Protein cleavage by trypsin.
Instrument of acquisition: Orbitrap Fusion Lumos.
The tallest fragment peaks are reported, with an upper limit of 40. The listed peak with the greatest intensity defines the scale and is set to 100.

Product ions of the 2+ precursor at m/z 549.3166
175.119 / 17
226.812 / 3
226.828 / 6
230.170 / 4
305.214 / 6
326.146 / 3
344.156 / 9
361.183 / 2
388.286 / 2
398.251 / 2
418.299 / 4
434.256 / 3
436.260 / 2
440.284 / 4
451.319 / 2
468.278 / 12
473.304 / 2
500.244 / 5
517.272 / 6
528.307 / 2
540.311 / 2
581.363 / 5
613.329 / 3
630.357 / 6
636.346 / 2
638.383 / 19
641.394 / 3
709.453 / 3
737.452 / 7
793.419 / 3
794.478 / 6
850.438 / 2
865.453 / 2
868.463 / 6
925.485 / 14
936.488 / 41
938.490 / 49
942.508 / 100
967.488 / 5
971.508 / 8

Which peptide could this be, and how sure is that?
[TMTpro]-YIGVGER
Estimated confidence: very high

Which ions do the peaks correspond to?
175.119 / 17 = y1
226.812 / 3 = ?
226.828 / 6 = ?
230.170 / 4 = ?
305.214 / 6 = cleaved tag
326.146 / 3 = ?
344.156 / 9 = y3-NH3
361.183 / 2 = y3
388.286 / 2 = ?
398.251 / 2 = ?
418.299 / 4 = ?
434.256 / 3 = ?
436.260 / 2 = ?
440.284 / 4 = a1
451.319 / 2 = ?
468.278 / 12 = b1
473.304 / 2 = ?
500.244 / 5 = y5-NH3
517.272 / 6 = y5
528.307 / 2 = ?
540.311 / 2 = precursor-H2O²⁺
581.363 / 5 = b2
613.329 / 3 = y6-NH3
630.357 / 6 = y6
636.346 / 2 = ?
638.383 / 19 = b3
641.394 / 3 = ?
709.453 / 3 = a4
737.452 / 7 = b4
793.419 / 3 = ?
794.478 / 6 = b5
850.438 / 2 = ?
865.453 / 2 = ?
868.463 / 6 = ?
925.485 / 14 = ?
936.488 / 41 = ?
938.490 / 49 = ?
942.508 / 100 = ?
967.488 / 5 = ?
971.508 / 8 = ?

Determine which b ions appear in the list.
b1, b2, b3, b4 and b5.

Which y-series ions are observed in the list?
y1, y3, y5 and y6.